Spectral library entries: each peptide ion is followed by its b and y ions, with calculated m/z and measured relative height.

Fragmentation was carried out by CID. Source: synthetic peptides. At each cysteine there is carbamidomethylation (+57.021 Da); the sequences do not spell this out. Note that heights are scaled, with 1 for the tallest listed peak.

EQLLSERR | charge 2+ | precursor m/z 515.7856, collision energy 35
175.119 = 0.420 y1
258.108 = 0.170 b2
330.693 = 0.070 y5^2+
331.220 = 1.000 y2
371.193 = 0.130 b3
387.235 = 0.170 y6^2+
451.264 = 0.810 y7^2+
460.263 = 0.030 y3
484.277 = 0.070 b4
547.295 = 0.120 y4
571.309 = 0.040 b5
660.379 = 0.150 y5
700.351 = 0.170 b6
773.463 = 0.050 y6
856.452 = 0.360 b7

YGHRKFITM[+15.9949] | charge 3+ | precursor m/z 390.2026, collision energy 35
166.053 = 0.186 y1
221.092 = 0.047 b2
267.101 = 0.070 y2
406.228 = 0.047 y6^2+
451.753 = 0.163 b7^2+
474.758 = 0.233 y7^2+
502.277 = 1.000 b8^2+
503.269 = 0.512 y8^2+

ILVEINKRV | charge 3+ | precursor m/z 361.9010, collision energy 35
227.175 = 0.150 b2
315.208 = 0.020 y5^2+
379.730 = 0.030 y6^2+
429.264 = 1.000 y7^2+
485.806 = 0.420 y8^2+

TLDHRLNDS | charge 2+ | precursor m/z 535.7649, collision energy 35
215.139 = 0.152 b2
221.077 = 0.022 y2
312.167 = 0.043 b5^2+
330.166 = 0.130 b3
335.120 = 0.033 y3
368.709 = 0.022 b6^2+
371.186 = 0.239 y6^2+
425.730 = 0.359 b7^2+
428.699 = 0.707 y7^2+
448.204 = 0.043 y4
467.225 = 0.087 b4
483.244 = 1.000 b8^2+
485.241 = 0.130 y8^2+
604.305 = 0.152 y5
623.326 = 0.109 b5
736.410 = 0.098 b6
741.364 = 0.391 y6
850.453 = 0.022 b7
856.391 = 0.598 y7

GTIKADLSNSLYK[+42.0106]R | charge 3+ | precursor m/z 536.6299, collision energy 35
175.119 = 0.020 y1
254.648 = 0.040 y3^2+
311.190 = 0.060 y4^2+
345.224 = 0.160 y2
354.706 = 0.040 y5^2+
393.721 = 0.020 b8^2+
400.255 = 0.010 b4
411.727 = 0.090 y6^2+
450.743 = 0.040 b9^2+
455.243 = 0.030 y7^2+
471.293 = 0.040 b5
494.259 = 0.280 b10^2+
508.288 = 1.000 y3
511.785 = 0.010 y8^2+
550.801 = 0.210 b11^2+
586.320 = 0.020 b6
621.372 = 0.200 y4
632.333 = 0.070 b12^2+
699.404 = 0.070 b7
708.404 = 0.130 y5
717.385 = 0.080 b13^2+
725.407 = 0.010 y12^2+
786.436 = 0.090 b8
822.447 = 0.010 y6
900.479 = 0.080 b9
987.511 = 0.070 b10
1100.595 = 0.020 b11

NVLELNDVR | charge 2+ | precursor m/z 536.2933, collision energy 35
175.119 = 0.030 y1
214.119 = 0.300 b2
274.187 = 0.130 y2
327.203 = 0.210 b3
389.214 = 0.050 y3
429.738 = 0.090 y7^2+
456.245 = 0.160 b4
479.272 = 0.030 y8^2+
503.257 = 0.170 y4
569.329 = 0.080 b5
616.341 = 0.300 y5
683.372 = 0.020 b6
745.384 = 0.480 y6
798.399 = 0.100 b7
858.468 = 1.000 y7
897.468 = 0.040 b8

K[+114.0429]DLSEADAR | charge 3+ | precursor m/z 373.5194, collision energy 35
175.119 = 0.040 y1
181.095 = 0.020 y3^2+
216.614 = 0.350 y4^2+
236.132 = 0.020 b3^2+
246.156 = 0.180 y2
279.648 = 0.200 b4^2+
281.135 = 0.160 y5^2+
324.651 = 0.200 y6^2+
344.169 = 0.370 b5^2+
358.172 = 0.110 b2
361.183 = 1.000 y3
379.688 = 0.050 b6^2+
381.193 = 0.010 y7^2+
432.220 = 0.680 y4
437.201 = 0.120 b7^2+
438.707 = 0.010 y8^2+
471.256 = 0.200 b3
472.720 = 0.010 b8^2+
558.288 = 0.170 b4
561.263 = 0.200 y5
648.295 = 0.030 y6
687.331 = 0.210 b5

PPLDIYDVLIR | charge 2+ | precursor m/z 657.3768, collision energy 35
195.113 = 0.020 b2
288.203 = 0.050 y2
308.197 = 0.050 b3
389.727 = 0.030 y6^2+
401.287 = 0.180 y3
423.224 = 0.610 b4
446.269 = 0.030 y7^2+
500.355 = 1.000 y4
503.782 = 0.030 y8^2+
536.308 = 0.180 b5
560.324 = 0.070 y9^2+
608.850 = 1.000 y10^2+
615.382 = 0.370 y5
699.371 = 0.070 b6
778.446 = 0.700 y6
814.398 = 0.840 b7
891.530 = 0.730 y7
913.467 = 0.220 b8
1006.557 = 0.610 y8
1026.551 = 0.100 b9
1119.641 = 0.330 y9
1139.635 = 0.090 b10
1216.694 = 0.350 y10